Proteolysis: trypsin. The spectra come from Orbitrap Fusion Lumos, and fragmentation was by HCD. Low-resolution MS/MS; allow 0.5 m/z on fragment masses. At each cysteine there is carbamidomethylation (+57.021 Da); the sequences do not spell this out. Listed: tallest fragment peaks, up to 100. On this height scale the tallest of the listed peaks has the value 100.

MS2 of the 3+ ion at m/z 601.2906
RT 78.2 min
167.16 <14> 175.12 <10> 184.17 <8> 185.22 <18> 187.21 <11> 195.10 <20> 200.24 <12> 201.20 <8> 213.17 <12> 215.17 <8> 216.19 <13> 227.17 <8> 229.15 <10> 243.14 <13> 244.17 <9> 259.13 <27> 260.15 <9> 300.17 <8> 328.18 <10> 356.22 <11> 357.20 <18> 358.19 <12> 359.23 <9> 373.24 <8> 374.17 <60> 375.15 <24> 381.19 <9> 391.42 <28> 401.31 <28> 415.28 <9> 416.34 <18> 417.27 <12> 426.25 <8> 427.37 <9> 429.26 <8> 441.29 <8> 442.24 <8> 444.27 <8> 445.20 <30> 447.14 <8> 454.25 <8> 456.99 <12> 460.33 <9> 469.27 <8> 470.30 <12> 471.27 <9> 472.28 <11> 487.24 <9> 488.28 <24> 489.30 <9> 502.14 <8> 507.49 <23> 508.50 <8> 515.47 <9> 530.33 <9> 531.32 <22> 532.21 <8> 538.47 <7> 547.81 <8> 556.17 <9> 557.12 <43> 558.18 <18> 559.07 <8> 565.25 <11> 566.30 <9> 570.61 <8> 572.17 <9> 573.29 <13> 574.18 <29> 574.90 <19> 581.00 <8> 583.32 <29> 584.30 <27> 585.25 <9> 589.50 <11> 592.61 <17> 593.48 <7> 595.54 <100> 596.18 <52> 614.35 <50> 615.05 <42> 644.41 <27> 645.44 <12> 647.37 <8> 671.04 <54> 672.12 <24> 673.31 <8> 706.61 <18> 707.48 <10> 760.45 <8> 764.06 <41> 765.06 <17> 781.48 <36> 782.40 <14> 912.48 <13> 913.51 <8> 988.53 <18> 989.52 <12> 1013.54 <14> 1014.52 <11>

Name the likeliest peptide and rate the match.
QM(ox)DAIDVTMHLDQLR, confident

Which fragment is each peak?
175.12 -> y1, 416.34 -> y3, 531.32 -> y4, 644.41 -> y5, 781.48 -> y6, 912.48 -> y7, 456.99 -> y7(2+), 1013.54 -> y8, 507.49 -> y8(2+), 557.12 -> y9(2+), 614.35 -> y10(2+), 671.04 -> y11(2+), 706.61 -> y12(2+), 764.06 -> y13(2+), 547.81 -> y9-H2O(2+), 259.13 -> b2-NH3, 374.17 -> b3-NH3, 444.27 -> b4-H2O, 445.20 -> b4-NH3 or b8(2+), 595.54 -> precursor-H2O(3+), 532.21 -> y4 isotope, 645.44 -> y5 isotope, 782.40 -> y6 isotope, 913.51 -> y7 isotope, 1014.52 -> y8 isotope

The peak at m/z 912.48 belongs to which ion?
m/z: 912.48 | Ion: y7 | Description: the last 7 residues (MHLDQLR), charge 1+

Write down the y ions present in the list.
y1, y3, y4, y5, y6, y7, y8, y9, y10, y11, y12 and y13.

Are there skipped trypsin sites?
Missed cleavages: none.

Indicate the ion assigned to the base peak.
m/z 595.54, ion precursor-H2O(3+), the whole peptide after loss of water.